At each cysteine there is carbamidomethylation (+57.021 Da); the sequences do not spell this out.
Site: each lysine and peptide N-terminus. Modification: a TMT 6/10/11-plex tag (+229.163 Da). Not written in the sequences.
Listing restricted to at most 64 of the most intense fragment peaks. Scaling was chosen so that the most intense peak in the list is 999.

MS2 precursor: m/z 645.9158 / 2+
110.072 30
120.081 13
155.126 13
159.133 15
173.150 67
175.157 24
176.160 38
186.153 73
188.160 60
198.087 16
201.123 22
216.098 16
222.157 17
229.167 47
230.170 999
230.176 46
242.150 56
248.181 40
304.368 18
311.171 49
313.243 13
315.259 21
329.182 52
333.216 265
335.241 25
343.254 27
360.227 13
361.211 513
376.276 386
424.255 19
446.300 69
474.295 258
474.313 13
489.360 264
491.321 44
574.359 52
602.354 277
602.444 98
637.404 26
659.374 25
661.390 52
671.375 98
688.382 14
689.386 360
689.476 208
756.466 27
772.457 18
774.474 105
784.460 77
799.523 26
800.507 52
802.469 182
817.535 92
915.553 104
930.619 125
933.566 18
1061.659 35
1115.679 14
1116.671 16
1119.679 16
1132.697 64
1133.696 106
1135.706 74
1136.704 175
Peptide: MLQSLLK, 95%
Error: +1.8 ppm | Backbone bonds with an ion: 6 of 6 | Measured neutral mass: 1289.817 Da
Labelled peaks: 198.087 internal-QS-18, 201.123 internal-SL, 216.098 internal-QS, 230.170 cleaved tag, 242.150 internal-LQ, 311.171 internal-LQS-18, 329.182 internal-LQS, 333.216 a1, 361.211 b1, 376.276 y1, 446.300 a2, 474.295 b2, 489.360 y2, 574.359 a3, 602.354 b3, 602.444 y3, 637.404 precursor-17(2+), 661.390 a4, 671.375 b4-18, 689.386 b4, 689.476 y4, 774.474 a5, 784.460 b5-18, 799.523 y5-18, 800.507 y5-17, 802.469 b5, 817.535 y5, 915.553 b6, 930.619 y6

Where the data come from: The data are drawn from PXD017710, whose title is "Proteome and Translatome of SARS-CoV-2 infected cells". Sample origin: Homo sapiens. Proteins were cut into peptides with trypsin. Data were collected with HCD fragmentation on Q Exactive HF.